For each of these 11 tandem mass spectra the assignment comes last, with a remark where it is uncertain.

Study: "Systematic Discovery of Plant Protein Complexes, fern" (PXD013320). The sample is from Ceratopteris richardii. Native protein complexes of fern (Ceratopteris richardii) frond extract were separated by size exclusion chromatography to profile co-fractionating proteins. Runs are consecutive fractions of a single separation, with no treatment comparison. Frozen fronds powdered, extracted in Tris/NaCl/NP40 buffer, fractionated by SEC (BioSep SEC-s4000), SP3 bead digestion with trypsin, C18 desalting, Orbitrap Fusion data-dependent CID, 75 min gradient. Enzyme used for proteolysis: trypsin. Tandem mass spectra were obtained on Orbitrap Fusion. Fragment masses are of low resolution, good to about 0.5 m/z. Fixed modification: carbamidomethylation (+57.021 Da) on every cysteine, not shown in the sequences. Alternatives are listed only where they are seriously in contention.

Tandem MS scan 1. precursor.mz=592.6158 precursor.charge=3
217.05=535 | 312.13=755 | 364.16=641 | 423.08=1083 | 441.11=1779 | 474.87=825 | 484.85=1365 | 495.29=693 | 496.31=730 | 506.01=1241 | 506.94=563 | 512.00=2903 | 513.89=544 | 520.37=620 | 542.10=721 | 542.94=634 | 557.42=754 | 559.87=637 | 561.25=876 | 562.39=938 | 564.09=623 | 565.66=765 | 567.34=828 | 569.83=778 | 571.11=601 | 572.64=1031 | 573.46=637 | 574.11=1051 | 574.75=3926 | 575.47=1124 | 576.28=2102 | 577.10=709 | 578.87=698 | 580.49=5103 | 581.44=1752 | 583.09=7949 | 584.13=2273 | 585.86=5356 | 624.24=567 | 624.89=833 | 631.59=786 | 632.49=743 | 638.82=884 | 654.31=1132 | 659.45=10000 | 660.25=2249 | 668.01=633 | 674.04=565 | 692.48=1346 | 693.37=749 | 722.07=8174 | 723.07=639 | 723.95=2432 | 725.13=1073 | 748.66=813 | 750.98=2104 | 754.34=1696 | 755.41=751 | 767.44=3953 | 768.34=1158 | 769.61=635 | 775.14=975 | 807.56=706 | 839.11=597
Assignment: ELSEFSDGEKPEPSPK [0.98]
Modifications: none
Molecular formula: C77H118N18O30
Monoisotopic mass: 1774.8261 Da
Fragment annotation:
557.42	y5
654.31	y6
484.85	y9(2+)
585.86	y11(2+)
659.45	y12(2+)
767.44	y14(2+)
312.13	b3-18
441.11	b4-18

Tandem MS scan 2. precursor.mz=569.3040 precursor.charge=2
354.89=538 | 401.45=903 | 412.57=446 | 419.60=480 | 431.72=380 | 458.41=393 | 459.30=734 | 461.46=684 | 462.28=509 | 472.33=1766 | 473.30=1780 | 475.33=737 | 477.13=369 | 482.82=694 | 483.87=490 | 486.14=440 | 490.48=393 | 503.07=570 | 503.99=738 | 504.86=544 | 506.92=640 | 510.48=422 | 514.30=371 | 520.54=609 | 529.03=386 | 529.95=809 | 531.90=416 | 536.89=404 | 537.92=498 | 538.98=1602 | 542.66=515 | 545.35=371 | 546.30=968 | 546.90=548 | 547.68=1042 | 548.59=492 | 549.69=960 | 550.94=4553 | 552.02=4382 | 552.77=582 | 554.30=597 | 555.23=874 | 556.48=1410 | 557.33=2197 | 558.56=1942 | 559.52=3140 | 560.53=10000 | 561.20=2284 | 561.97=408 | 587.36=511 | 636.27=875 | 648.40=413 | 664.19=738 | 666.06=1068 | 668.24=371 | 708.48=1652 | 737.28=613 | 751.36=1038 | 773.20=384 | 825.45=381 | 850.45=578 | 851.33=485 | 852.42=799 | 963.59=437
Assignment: GNEEHVALIR [0.85]; alternatively none of these [0.15]
Modifications: none
Molecular formula: C48H80N16O16
Monoisotopic mass: 1136.5938 Da
Fragment annotation:
401.45	y3
472.33	y4
708.48	y6
666.06	b6
737.28	b7
850.45	b8
963.59	b9
560.53	parent-18(2+)

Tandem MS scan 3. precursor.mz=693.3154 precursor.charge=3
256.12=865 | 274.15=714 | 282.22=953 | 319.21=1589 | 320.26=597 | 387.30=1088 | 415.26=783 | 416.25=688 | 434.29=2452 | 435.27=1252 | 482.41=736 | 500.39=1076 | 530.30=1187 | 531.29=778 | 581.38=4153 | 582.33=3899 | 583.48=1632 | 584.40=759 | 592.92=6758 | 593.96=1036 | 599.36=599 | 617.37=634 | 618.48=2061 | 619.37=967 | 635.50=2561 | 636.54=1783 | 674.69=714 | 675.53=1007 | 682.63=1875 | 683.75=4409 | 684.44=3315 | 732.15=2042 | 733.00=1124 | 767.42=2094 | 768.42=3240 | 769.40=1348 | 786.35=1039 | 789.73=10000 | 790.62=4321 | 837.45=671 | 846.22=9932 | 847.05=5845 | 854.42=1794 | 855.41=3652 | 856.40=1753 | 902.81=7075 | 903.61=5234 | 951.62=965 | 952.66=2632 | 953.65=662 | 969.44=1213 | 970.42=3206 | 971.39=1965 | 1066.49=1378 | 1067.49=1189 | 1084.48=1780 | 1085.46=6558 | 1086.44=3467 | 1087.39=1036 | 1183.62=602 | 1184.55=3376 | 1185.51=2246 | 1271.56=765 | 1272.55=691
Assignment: DASLNTVDSSYQHNYAHR [0.35]; alternatively none of these [0.65]
Fragment annotation:
789.73	y13(2+)
846.22	y14(2+)
902.81	y15(2+)
274.15	b3
387.30	b4
952.66	b17(2+)
635.50	b17(3+)
837.45	y14-18(2+)
256.12	b3-18

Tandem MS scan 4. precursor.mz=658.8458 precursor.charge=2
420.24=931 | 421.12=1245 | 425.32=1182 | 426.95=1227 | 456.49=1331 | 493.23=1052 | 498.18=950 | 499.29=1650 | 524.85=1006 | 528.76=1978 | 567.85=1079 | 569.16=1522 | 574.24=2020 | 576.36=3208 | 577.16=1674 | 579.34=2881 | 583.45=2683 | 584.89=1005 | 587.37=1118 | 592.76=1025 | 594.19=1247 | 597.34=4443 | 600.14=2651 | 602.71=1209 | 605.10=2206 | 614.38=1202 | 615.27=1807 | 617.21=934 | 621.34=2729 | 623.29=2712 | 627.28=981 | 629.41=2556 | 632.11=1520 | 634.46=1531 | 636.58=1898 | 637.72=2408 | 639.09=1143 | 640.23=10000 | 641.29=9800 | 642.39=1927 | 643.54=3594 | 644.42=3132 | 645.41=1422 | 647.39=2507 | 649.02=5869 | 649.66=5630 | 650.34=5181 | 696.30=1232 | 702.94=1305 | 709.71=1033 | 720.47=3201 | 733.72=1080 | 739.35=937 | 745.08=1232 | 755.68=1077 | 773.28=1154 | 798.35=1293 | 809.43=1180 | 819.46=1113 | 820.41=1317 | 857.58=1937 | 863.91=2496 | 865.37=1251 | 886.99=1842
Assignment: [Gln->pyro-Glu]-QLSDAVVEAFVR [0.35]; alternatively none of these [0.65]
Fragment annotation:
421.12	y3
621.34	y5
720.47	y6
819.46	y7
498.18	b5
597.34	b6
696.30	b7
579.34	b6-18
649.66	parent-18(2+)

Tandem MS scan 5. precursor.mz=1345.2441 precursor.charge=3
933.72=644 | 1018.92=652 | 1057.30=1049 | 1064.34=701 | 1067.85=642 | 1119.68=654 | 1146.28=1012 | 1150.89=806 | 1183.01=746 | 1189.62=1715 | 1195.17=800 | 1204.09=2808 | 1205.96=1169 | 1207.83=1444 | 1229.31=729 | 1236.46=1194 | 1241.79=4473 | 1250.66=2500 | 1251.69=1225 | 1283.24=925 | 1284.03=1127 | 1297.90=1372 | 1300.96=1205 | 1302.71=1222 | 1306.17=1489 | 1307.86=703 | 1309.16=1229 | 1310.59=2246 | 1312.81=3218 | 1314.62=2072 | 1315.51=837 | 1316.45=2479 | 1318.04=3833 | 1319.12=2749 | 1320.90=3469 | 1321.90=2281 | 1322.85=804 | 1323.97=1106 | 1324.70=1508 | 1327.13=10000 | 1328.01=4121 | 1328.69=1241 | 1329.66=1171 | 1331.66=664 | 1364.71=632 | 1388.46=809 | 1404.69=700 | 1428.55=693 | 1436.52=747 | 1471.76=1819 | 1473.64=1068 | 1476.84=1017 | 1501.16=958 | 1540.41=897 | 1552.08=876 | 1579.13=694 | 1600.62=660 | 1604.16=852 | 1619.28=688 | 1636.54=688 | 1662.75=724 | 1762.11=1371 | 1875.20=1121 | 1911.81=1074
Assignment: no reliable match

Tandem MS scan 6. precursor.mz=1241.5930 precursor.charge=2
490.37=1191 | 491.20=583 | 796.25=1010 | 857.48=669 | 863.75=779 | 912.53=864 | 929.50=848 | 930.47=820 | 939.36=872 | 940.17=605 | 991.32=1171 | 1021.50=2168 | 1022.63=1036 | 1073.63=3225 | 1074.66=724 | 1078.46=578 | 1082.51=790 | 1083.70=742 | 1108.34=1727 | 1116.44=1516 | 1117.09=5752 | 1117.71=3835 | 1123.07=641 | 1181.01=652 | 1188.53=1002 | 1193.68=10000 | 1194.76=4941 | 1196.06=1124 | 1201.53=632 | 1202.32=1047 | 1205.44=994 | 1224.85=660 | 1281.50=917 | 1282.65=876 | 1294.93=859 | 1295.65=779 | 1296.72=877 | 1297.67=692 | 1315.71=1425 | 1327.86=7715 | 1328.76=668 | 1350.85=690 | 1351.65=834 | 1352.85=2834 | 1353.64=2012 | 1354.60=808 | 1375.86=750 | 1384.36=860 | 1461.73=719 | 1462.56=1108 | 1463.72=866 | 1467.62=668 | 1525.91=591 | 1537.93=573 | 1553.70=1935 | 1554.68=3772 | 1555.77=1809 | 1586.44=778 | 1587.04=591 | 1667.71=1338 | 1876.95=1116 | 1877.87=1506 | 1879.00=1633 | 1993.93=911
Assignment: AGSLEGGEQSGRASSSSATAQTSSLR [0.60]; alternatively none of these [0.40]
Fragment annotation:
1021.50	y10
1108.34	y11
1461.73	b16
1022.63	y10+i

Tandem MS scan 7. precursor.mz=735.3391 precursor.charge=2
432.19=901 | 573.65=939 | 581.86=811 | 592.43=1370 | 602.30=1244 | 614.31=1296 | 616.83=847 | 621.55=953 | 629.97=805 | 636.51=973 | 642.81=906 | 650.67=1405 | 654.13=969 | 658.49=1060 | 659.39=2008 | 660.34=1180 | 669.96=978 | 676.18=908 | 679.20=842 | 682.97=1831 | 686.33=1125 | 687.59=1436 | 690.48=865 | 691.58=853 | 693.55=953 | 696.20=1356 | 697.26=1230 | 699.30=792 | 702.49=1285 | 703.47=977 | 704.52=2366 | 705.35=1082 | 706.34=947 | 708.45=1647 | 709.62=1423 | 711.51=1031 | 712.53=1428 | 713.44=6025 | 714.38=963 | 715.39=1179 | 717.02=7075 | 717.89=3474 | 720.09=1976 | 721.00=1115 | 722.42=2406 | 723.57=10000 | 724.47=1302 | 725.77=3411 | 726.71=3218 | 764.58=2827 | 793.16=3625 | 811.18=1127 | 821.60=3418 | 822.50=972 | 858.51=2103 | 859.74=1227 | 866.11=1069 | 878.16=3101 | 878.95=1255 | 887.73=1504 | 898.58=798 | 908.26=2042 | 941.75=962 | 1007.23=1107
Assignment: none found

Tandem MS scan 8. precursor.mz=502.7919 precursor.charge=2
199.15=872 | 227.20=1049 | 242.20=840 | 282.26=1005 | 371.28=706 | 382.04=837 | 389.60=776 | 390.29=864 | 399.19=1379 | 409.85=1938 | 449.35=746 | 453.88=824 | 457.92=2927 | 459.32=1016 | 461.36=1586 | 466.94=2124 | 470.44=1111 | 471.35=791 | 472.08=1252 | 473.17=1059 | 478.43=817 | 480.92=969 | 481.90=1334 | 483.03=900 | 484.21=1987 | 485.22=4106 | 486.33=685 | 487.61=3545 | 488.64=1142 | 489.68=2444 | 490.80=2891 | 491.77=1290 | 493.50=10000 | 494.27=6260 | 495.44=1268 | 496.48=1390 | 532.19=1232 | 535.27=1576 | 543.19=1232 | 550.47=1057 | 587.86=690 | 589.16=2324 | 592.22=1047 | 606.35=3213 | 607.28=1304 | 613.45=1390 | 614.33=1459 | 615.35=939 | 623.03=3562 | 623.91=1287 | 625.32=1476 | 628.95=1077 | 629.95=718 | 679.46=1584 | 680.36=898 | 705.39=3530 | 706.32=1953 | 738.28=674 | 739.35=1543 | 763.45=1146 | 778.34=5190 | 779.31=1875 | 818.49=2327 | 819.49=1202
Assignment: VSIVASFGPK [0.60]; alternatively none of these [0.40]
Fragment annotation:
535.27	y5
606.35	y6
705.39	y7
818.49	y8
409.85	y8(2+)
399.19	b4
470.44	b5
282.26	b3-18
371.28	a4
493.50	parent-18(2+)
607.28	y6+i
706.32	y7+i
819.49	y8+i

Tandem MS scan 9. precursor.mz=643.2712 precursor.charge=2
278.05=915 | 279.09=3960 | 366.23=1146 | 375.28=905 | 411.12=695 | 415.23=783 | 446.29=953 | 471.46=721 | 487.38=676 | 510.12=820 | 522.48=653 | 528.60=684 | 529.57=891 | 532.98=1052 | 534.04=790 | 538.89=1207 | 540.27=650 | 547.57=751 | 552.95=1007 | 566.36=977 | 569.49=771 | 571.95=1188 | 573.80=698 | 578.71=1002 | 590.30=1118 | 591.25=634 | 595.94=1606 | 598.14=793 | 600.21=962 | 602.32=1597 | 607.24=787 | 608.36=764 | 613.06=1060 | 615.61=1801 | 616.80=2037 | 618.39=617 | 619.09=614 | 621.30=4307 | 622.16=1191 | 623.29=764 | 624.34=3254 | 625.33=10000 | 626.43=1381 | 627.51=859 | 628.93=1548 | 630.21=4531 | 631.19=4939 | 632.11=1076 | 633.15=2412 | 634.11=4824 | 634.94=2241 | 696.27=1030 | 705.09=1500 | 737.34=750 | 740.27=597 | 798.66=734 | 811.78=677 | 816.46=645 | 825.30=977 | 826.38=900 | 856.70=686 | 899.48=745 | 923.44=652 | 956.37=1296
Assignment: EAEMESYAEAR [0.60]; alternatively none of these [0.40]
Fragment annotation:
375.28	y3
446.29	y4
696.27	y6
825.30	y7
956.37	y8
578.71	y10(2+)
590.30	b5
634.11	parent-18(2+)

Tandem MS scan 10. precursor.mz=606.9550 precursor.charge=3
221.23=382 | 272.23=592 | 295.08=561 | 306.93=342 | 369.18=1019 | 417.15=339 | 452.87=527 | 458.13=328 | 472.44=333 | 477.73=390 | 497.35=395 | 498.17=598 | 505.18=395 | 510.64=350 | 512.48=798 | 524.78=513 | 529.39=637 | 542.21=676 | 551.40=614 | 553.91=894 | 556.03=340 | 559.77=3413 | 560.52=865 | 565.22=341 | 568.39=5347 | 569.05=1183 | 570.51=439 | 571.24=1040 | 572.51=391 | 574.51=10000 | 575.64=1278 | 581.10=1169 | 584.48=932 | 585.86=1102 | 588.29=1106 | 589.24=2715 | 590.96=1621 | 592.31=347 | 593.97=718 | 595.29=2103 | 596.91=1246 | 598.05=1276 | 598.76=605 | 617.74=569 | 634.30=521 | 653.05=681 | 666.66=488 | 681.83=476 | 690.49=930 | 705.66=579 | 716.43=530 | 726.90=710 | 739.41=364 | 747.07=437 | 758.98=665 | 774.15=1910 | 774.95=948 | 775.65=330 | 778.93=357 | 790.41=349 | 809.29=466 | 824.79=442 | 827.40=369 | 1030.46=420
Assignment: unassigned

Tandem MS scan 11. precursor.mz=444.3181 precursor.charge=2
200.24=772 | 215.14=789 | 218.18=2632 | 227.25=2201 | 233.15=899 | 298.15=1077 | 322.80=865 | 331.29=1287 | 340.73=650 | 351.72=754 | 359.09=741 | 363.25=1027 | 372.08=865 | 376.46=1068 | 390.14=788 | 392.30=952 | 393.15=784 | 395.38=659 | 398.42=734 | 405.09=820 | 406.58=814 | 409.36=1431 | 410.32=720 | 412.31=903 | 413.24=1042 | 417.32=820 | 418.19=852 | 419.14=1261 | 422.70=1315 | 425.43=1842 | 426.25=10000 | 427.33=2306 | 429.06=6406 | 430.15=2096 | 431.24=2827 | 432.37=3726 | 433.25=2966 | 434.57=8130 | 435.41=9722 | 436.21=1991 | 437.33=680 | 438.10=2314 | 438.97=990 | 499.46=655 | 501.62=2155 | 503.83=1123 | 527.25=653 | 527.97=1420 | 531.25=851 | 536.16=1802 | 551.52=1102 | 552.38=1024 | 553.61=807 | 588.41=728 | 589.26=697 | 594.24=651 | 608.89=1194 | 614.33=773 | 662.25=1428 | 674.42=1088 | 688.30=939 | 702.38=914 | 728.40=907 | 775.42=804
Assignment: unassigned